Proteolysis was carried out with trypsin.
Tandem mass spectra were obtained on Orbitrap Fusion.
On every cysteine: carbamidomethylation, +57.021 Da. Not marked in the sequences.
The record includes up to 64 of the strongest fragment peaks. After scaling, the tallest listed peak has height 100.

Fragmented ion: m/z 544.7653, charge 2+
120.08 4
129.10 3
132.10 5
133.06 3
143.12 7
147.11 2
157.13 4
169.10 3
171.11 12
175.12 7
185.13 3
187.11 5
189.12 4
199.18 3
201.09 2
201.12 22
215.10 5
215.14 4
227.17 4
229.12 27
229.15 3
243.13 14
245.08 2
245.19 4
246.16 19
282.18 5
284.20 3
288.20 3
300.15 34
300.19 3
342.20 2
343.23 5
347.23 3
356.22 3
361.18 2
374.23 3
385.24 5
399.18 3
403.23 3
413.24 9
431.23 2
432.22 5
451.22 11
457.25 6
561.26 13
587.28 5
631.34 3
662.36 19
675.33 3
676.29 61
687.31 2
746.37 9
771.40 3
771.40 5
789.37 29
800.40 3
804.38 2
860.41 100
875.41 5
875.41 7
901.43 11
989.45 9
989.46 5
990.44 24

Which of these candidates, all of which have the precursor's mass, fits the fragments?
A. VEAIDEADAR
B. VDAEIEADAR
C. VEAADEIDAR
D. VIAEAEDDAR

Which one? A, VEAIDEADAR. The counts of b and y ions that match are 12 for A, 7 for B, 8 for C and 7 for D.

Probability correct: 99%
Matched peaks: 157.13 is int AI-CO, 175.12 is y1+, 185.13 is int AI, 201.09 is int EA, 201.12 is a2+, 229.12 is b2+, 245.08 is int DE, 246.16 is y2+, 300.15 is b3+, 361.18 is y3+, 385.24 is a4+, 413.24 is b4+, 432.22 is y4+, 561.26 is y5+, 676.29 is y6+, 789.37 is y7+, 860.41 is y8+, 989.45 is y9+